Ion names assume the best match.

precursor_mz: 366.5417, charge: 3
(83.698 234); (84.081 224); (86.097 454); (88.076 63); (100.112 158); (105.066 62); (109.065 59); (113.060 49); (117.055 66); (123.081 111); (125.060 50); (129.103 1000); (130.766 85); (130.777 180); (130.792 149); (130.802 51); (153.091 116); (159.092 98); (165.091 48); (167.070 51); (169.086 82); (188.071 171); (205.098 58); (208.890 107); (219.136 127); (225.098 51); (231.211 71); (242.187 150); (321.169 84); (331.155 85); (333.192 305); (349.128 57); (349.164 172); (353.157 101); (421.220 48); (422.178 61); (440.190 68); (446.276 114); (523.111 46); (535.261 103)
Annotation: 86.10: imm L/I | 333.19: y2 | 84.08: imm K-NH3 | 446.28: y3 | 535.26: b5-H2O | 353.16: b3 | 159.09: imm W | 440.19: b4 | 422.18: b4-H2O | 205.10: y1
Assignment: SQHSLVIKW (99%)
Mods: none; Chemical formula: C51H80N14O13; Calculated mass: 1096.6029 Da; Precursor error: +0.3 ppm; Bond coverage: 5 of 8; Protein match: Nuclear receptor-interacting protein 1 (NRIP1, P48552); Position in protein: 569-577; Protein's organism: Homo sapiens; Neutral mass: 1096.603 Da

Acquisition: The specimen is from Homo sapiens. The workflow contained no protease digestion step. The spectra were recorded on Q Exactive HF.